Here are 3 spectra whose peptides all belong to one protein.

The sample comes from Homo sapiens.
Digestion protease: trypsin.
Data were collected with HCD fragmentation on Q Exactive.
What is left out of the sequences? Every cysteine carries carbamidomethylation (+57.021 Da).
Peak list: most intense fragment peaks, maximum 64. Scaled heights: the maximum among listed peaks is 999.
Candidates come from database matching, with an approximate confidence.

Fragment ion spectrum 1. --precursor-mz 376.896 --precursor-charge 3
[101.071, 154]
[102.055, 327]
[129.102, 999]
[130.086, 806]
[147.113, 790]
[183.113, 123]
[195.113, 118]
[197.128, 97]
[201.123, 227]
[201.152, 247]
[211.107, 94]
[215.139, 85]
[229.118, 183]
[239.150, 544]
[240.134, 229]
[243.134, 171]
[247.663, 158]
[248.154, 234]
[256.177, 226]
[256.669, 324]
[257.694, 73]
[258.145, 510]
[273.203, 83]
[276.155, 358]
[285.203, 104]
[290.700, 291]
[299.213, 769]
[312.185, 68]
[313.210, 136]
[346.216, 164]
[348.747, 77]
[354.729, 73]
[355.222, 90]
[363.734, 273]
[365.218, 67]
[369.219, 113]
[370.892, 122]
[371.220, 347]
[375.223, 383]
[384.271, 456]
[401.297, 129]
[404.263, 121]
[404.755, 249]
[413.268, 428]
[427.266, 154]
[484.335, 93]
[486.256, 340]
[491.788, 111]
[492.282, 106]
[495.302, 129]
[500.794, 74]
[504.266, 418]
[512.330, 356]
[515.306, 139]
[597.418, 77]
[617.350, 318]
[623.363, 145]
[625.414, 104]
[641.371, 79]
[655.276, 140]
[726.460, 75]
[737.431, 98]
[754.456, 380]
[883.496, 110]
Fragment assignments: 147.113 -> y1 +K, 276.155 -> y2 +E, 375.223 -> y3 +V, 504.266 -> y4 +E, 617.350 -> y5 +L, 515.306 -> y8++ +RKQ, 256.177 -> b2 +VR, 384.271 -> b3 +K, 512.330 -> b4 +Q, 256.669 -> b4++, 625.414 -> b5 +L, 313.210 -> b5++, 754.456 -> b6 +E, 427.266 -> b7++ +V, 491.788 -> b8++ +E, 129.102 -> y1-H2O, 130.086 -> y1-NH3, 258.145 -> y2-H2O, 486.256 -> y4-H2O, 239.150 -> b2-NH3, 495.302 -> b4-NH3, 247.663 -> b4-H2O++, 248.154 -> b4-NH3++, 737.431 -> b6-NH3, 369.219 -> b6-NH3++, 484.335 -> a4, 597.418 -> a5, 726.460 -> a6, 370.892 -> p-H2O+++, 371.220 -> p-NH3+++, 201.123 -> internal EV-CO, 211.107 -> internal EV-H2O, 215.139 -> internal LE-CO, 229.118 -> internal EV, 243.134 -> internal LE, 285.203 -> internal RK, 101.071 -> Imm-Q, 102.055 -> Imm-E
Proposed peptide: VRKQLEVEK
How sure: 0.99
Alternative assignments: -

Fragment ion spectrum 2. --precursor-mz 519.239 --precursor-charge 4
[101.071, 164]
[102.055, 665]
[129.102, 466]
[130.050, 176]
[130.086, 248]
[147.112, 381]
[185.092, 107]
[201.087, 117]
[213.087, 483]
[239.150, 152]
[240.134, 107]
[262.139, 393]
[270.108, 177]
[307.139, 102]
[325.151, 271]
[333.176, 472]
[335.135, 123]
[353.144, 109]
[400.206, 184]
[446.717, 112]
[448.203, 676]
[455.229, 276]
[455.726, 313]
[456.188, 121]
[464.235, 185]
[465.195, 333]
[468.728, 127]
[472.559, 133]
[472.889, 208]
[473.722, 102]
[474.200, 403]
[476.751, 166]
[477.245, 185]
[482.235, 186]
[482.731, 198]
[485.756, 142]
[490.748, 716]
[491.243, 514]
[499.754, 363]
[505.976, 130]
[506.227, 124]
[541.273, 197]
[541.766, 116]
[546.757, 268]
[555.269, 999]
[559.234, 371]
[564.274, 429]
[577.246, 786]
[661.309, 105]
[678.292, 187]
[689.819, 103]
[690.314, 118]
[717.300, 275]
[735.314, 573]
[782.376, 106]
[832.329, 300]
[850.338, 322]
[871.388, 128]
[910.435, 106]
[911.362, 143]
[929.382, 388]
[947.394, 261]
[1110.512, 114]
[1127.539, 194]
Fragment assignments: 147.112 -> y1 +K, 262.139 -> y2 +D, 333.176 -> y3 +A, 448.203 -> y4 +D, 577.246 -> y5 +E, 678.292 -> y6 +T, 735.314 -> y7 +G, 850.338 -> y8 +D, 947.394 -> y9 +P, 474.200 -> y9++, 400.206 -> b6++, 464.235 -> b7++ +Q, 499.754 -> b8++ +A, 1127.539 -> b9 +E, 564.274 -> b9++, 871.388 -> b15++, 129.102 -> y1-H2O, 130.086 -> y1-NH3, 559.234 -> y5-H2O, 717.300 -> y7-H2O, 832.329 -> y8-H2O, 929.382 -> y9-H2O, 465.195 -> y9-H2O++, 239.150 -> b2-H2O, 240.134 -> b2-NH3, 782.376 -> b6-NH3, 910.435 -> b7-NH3, 455.229 -> b7-H2O++, 455.726 -> b7-NH3++, 490.748 -> b8-H2O++, 491.243 -> b8-NH3++, 1110.512 -> b9-NH3, 555.269 -> b9-H2O++, 661.309 -> b11-H2O++, 689.819 -> b12-H2O++, 690.314 -> b12-NH3++, 101.071 -> a1, 185.092 -> internal PD-CO, 201.087 -> internal AE, 213.087 -> internal PD, 270.108 -> internal PDG, 102.055 -> Imm-E
Proposed peptide: QKQREEQAEPDGTEDADK
How sure: 0.99
Alternative assignments: -

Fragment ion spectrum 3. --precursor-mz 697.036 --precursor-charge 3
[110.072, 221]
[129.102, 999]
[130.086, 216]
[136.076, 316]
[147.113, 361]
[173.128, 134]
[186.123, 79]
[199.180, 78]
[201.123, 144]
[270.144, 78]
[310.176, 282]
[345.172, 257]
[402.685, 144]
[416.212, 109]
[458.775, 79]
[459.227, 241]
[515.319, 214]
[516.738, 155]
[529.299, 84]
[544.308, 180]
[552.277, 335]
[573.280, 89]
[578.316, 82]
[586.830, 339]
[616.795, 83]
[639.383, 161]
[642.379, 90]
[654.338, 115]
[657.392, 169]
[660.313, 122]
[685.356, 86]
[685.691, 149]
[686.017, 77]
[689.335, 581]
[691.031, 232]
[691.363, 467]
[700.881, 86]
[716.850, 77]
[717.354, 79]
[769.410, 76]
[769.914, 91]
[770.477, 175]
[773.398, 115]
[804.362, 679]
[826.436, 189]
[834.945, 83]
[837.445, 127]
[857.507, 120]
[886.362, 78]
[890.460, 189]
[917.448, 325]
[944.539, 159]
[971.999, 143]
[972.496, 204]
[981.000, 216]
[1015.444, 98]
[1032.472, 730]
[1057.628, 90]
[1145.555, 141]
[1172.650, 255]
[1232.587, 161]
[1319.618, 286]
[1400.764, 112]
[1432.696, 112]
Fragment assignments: 147.113 -> y1 +K, 310.176 -> y2 +Y, 552.277 -> y4 +NQ, 689.335 -> y5 +H, 345.172 -> y5++, 804.362 -> y6 +D, 402.685 -> y6++, 917.448 -> y7 +I, 459.227 -> y7++, 1032.472 -> y8 +D, 516.738 -> y8++, 1145.555 -> y9 +L, 573.280 -> y9++, 1232.587 -> y10 +S, 616.795 -> y10++, 1319.618 -> y11 +S, 660.313 -> y11++, 1432.696 -> y12 +L, 716.850 -> y12++, 773.398 -> y13++ +L, 837.445 -> y14++ +K, 981.000 -> y17++ +GTE, 654.338 -> y17+++, 186.123 -> b2 +KG, 416.212 -> b4 +TE, 544.308 -> b5 +K, 657.392 -> b6 +L, 770.477 -> b7 +L, 857.507 -> b8 +S, 944.539 -> b9 +S, 1057.628 -> b10 +L, 1172.650 -> b11 +D, 586.830 -> b11++, 1400.764 -> b13 +ID, 700.881 -> b13++, 769.410 -> b14++ +H, 826.436 -> b15++ +N, 890.460 -> b16++ +Q, 971.999 -> b17++ +Y, 129.102 -> y1-H2O, 130.086 -> y1-NH3, 1015.444 -> y8-NH3, 972.496 -> y17-NH3++, 270.144 -> b3-NH3, 639.383 -> b6-H2O, 578.316 -> b11-NH3++, 691.031 -> p-H2O+++, 691.363 -> p-NH3+++, 173.128 -> internal LS-CO, 201.123 -> internal LS, 110.072 -> Imm-H, 136.076 -> Imm-Y, 717.354 -> y12++ iso1, 769.914 -> b14++ iso1
Proposed peptide: KGTEKLLSSLDIDHNQYK
How sure: 0.99
Alternative assignments: -

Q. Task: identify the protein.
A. Myosin-6 (MYH6, P13533).